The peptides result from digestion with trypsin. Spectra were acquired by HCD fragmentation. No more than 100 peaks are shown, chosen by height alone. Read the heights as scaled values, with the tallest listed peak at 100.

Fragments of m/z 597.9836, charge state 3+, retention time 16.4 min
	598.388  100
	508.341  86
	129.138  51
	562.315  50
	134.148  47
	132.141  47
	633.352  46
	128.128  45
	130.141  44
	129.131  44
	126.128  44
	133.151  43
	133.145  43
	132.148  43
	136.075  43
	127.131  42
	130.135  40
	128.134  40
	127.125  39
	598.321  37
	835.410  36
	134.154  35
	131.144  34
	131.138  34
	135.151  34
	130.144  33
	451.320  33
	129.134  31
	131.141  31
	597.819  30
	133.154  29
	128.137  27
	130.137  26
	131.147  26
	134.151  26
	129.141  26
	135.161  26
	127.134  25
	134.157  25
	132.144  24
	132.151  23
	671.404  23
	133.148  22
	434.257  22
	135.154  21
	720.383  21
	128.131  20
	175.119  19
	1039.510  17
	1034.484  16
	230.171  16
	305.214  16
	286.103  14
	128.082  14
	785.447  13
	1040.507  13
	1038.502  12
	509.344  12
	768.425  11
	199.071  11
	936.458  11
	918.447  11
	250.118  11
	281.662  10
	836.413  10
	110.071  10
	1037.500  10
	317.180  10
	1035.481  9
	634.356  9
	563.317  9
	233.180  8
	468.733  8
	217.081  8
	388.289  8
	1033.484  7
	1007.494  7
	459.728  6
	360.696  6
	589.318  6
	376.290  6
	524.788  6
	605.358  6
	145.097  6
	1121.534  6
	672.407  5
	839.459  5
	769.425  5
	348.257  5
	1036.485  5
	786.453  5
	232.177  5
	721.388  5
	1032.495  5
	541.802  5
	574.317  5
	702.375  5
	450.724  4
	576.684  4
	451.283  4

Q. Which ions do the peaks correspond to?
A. 508.34 (y2); 129.14 (reporter); 562.32 (b2); 134.15 (reporter); 132.14 (reporter); 633.35 (b3); 128.13 (reporter); 130.14 (reporter); 129.13 (reporter); 126.13 (reporter); 133.15 (reporter); 133.15 (reporter); 132.15 (reporter); 136.08 (immonium Y); 127.13 (reporter); 130.14 (reporter); 128.13 (reporter); 127.13 (reporter); 835.41 (b5); 134.15 (reporter); 131.14 (reporter); 131.14 (reporter); 135.15 (reporter); 130.14 (reporter); 451.32 (y1); 129.13 (reporter); 131.14 (reporter); 133.15 (reporter); 128.14 (reporter); 130.14 (reporter); 131.15 (reporter); 134.15 (reporter); 129.14 (reporter); 135.16 (reporter); 127.13 (reporter); 134.16 (reporter); 132.14 (reporter); 132.15 (reporter); 671.40 (y3); 133.15 (reporter); 434.26 (b1); 135.15 (reporter); 720.38 (b4); 128.13 (reporter); 305.21 (whole tag); 785.45 (y4); 509.34 (y2 iso1); 768.43 (y4-NH3); 199.07 (internal DT-H2O); 936.46 (b6); 918.45 (b6-H2O); 836.41 (b5 iso1); 634.36 (b3 iso1); 563.32 (b2 iso1); 217.08 (internal DT); 1007.49 (b7); 605.36 (a3); 1121.53 (b8); 672.41 (y3 iso1); 839.46 (y5-NH3); 769.43 (y4-NH3 iso1); 786.45 (y4 iso1); 721.39 (b4 iso1); 702.38 (b4-H2O)

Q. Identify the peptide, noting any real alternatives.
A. (+304.21)-EQASDTANYGK(+304.21)
Certainty: 99%